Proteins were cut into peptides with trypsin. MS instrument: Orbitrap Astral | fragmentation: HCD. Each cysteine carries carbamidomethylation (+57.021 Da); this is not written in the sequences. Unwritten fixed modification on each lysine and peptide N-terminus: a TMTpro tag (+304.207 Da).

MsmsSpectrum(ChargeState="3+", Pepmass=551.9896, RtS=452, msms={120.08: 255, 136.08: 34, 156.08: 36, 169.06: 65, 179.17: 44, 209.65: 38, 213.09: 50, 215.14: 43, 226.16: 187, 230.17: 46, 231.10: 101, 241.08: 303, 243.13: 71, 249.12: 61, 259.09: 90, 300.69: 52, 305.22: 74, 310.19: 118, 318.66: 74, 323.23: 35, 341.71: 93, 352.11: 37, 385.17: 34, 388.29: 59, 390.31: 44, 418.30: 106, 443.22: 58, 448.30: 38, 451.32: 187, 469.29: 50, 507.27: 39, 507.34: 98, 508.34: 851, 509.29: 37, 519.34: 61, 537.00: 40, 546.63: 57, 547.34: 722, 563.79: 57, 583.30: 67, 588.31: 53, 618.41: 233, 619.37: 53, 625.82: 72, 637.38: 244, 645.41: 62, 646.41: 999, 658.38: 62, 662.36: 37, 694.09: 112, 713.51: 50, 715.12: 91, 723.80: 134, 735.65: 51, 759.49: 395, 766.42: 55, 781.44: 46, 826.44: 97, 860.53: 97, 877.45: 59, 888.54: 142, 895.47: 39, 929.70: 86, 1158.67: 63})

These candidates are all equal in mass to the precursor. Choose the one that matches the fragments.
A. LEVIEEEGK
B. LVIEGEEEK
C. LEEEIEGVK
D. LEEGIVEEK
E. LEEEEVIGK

The peptide is LEVIEEEGK (A). Matched b and y fragment ions: 11 for A, 5 for B, 4 for C, 4 for D and 5 for E.

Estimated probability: 99%
What each peak is:
| m/z | ion |
|---|---|
| 215.14 | internal IE-CO |
| 226.16 | y1++ |
| 231.10 | internal EE-CO |
| 241.08 | internal EE-H2O |
| 243.13 | internal IE |
| 259.09 | internal EE |
| 310.19 | y3-H2O++ |
| 418.30 | b1 |
| 451.32 | y1 |
| 508.34 | y2 |
| 519.34 | a2 |
| 547.34 | b2 |
| 618.41 | a3 |
| 619.37 | y3-H2O |
| 637.38 | y3 |
| 646.41 | b3 |
| 759.49 | b4 |
| 766.42 | y4 |
| 877.45 | y5-H2O |
| 888.54 | b5 |
| 895.47 | y5 |